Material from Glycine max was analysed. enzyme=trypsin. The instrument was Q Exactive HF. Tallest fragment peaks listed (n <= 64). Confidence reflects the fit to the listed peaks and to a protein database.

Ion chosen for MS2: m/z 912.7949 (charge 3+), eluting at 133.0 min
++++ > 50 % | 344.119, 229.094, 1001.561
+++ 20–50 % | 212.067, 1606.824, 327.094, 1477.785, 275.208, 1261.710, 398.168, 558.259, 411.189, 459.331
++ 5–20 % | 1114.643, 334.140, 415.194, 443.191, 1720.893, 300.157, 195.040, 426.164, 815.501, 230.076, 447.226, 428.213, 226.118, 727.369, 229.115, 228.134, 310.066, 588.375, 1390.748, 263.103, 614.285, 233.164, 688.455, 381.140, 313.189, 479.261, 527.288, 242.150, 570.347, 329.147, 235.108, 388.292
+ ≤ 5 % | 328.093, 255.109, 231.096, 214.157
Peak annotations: 275.208 is y2 +KK, 388.292 is y3 +I, 459.331 is y4 +A, 588.375 is y5 +E, 815.501 is y7 +QV, 1001.561 is y9 +GE, 1114.643 is y10 +L, 1261.710 is y11 +F, 1390.748 is y12 +E, 1477.785 is y13 +S, 1606.824 is y14 +E, 229.094 is b2 +NN, 344.119 is b3 +D, 443.191 is b4 +V, 212.067 is b2-NH3, 327.094 is b3-NH3, 426.164 is b4-NH3, 415.194 is a4, 214.157 is int(QL-CO), 228.134 is int(VQ), 230.076 is int(ND), 235.108 is int(DF-CO), 242.150 is int(QL), 263.103 is int(DF), 300.157 is int(LAD), 313.189 is int(QLA), 329.147 is int(NDV), 334.140 is int(ADF), 428.213 is int(QLAD), 447.226 is int(LADF)
Best candidate: NNDVQLADFIESEFLGEQVEAIKK
Chance of being right: 0.99
Mods: none
Molecular formula: C121H190N30O42
Monoisotopic mass: 2735.3654 Da
Error: -0.9 ppm
Explained intensity: 78%
Bonds covered: 14 of 23
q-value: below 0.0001
Order not fixed by the main ion series: Q5-I10, G16-E17, Q18-V19